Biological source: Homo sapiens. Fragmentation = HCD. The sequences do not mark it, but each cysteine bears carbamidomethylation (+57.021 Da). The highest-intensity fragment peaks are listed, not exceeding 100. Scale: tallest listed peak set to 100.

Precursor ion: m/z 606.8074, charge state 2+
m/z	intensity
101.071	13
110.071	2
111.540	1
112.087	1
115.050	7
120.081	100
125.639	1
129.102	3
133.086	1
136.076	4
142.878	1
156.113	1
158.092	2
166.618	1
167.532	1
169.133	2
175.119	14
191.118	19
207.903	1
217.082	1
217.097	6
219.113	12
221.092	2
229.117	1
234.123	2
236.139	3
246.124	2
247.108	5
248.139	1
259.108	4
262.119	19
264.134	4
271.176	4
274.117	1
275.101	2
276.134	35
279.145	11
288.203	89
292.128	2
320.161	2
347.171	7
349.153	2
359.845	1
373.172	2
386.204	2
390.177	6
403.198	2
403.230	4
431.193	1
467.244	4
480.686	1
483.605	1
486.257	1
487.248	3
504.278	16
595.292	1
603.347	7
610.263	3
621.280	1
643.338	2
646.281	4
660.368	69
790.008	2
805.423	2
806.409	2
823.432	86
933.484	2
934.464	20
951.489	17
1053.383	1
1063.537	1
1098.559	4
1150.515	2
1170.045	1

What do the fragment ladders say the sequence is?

The precursor at m/z 606.8074, charge 2+, has a neutral mass of 1211.600 Da.

Reading from the C-terminal end, the y series starts at water plus a proton (19.018):
y1 175.119: +156.101 = R
y2 288.203: +113.084 = L/I
y3 403.230: +115.027 = D
y4 504.278: +101.048 = T
y5 603.347: +99.069 = V
y6 660.368: +57.021 = G
y7 823.432: +163.064 = Y
y8 951.489: +128.057 = Q
y9 1098.559: +147.070 = F
Delta (MH+ - last y): 114.05 = a mass that would fit N, or G + G

Reading the b ions from the N-terminus, with a proton (1.007) as the start:
b(n) 115.050: +114.043 = a mass that would fit N, or G + G
b(n) 262.119: +147.069 = F
b(n) 390.177: +128.058 = Q
b(n) 610.263: +220.086 = a gap that could be G + Y

Together the steps give [114.043 Da]FQYGVTDLR, with each open stretch written as its mass. Read L as L or I.

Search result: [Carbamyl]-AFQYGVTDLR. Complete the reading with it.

[Carbamyl]-A weighs 114.043, for the gap of 114.043.
Peptide mass: 1211.593 Da (calculated).

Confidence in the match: very high
Marked peaks:
  120.08 immonium F
  288.20 y2
  823.43 y7
  660.37 y6
  276.13 internal-FQ
  934.46 y8-NH3
  262.12 b2
  951.49 y8
  504.28 y4
  175.12 y1
  101.07 immonium Q
  603.35 y5
  115.05 b1
  390.18 b3
  136.08 immonium Y
  264.13 internal-QY-CO
  271.18 y2-NH3
  467.24 y8-H2O^2
  1098.56 y9
  403.23 y3
  610.26 b5
  487.25 y4-NH3
  386.20 y3-NH3
  643.34 y6-NH3
  234.12 a2
  373.17 internal-GVTD
  806.41 y7-NH3
  933.48 y8-H2O
  292.13 internal-QY
  158.09 y1-NH3
  320.16 internal-YGV
  349.15 internal-QYG
  805.42 y7-H2O
  221.09 internal-YG
  229.12 internal-DL
  217.08 internal-TD
  248.14 internal-FQ-CO
  112.09 immonium R-NH3